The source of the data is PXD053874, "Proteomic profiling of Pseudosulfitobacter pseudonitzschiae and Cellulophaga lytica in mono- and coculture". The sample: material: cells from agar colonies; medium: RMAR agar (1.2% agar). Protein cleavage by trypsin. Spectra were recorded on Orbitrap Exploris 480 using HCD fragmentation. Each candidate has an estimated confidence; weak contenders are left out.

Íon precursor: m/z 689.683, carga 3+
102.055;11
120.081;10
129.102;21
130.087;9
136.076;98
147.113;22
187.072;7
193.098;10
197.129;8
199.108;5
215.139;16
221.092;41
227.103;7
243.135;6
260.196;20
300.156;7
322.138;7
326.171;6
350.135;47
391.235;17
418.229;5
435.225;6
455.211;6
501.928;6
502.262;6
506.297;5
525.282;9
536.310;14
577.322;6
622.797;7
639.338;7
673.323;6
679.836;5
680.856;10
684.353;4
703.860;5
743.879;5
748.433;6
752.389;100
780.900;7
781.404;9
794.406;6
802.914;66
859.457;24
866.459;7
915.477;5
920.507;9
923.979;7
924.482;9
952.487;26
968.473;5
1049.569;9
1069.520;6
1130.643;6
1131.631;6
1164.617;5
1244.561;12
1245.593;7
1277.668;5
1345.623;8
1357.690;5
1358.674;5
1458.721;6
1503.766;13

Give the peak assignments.
102.06 → Imm-E
120.08 → Imm-F
129.10 → y1-H2O+
130.09 → y1-NH3+
136.08 → Imm-Y
147.11 → y1+
187.07 → int. GE
193.10 → a2+
197.13 → int. IT-H2O
199.11 → int. TP
215.14 → int. IT
221.09 → b2+
227.10 → int. PE
243.14 → int. EI
260.20 → y2+
300.16 → int. GEI
322.14 → a3+
326.17 → y5++
350.14 → b3+
455.21 → int. PEID
525.28 → y8++
536.31 → y4+
639.34 → y10++
703.86 → y11++
743.88 → y12-NH3++
752.39 → y12++
794.41 → y13-NH3++
802.91 → y13++
859.46 → y14++
915.48 → y15-NH3++
920.51 → y7+
923.98 → y15++
924.48 → y15++ isotope
952.49 → y16++
1049.57 → y8+
1277.67 → y10+
1503.77 → y12+

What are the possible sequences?
YGEITPEIDERLDFELK (99%)

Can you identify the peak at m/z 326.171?
The ion y5++ gives the peak at m/z 326.171; it corresponds to the last 5 residues (DFELK), charge 2+.

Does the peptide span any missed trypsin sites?
No cut occurred after R11, so the count is 1.